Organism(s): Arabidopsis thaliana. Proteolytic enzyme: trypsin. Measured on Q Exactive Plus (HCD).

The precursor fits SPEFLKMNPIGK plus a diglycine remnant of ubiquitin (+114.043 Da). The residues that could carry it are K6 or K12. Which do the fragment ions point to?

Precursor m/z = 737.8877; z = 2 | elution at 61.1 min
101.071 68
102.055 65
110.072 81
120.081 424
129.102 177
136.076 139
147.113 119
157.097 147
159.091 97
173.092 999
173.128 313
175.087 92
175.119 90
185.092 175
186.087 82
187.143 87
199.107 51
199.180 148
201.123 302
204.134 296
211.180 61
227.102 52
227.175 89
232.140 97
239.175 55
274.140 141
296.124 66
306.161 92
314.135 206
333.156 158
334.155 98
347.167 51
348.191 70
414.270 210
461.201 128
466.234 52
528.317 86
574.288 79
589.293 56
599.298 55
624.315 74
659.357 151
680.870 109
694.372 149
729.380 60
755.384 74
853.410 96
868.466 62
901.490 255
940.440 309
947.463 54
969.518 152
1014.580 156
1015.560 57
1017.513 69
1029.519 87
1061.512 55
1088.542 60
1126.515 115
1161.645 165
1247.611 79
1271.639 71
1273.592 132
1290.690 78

Modification site K6, peptide SPEFLK[GG]MNPIGK. Agreement with y2 at 204.134, y4 at 414.270 and y6 at 659.357 is found for K6 but not for K12.

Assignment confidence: very high, 99%
Ion assignments:
y1 147.113
y2 204.134
y4 414.270
y5 528.317
y6 659.357
y7 901.490
y8 1014.580
y9 1161.645
y10 1290.690
y11(2+) 694.372
b2 185.092
b3 314.135
b4 461.201
b5 574.288
b7 947.463
b8 1061.512
b10 1271.639
y1-H2O 129.102
b3-H2O 296.124
a2 157.097
precursor-NH3(2+) 729.380
Imm-E 102.055
Imm-F 120.081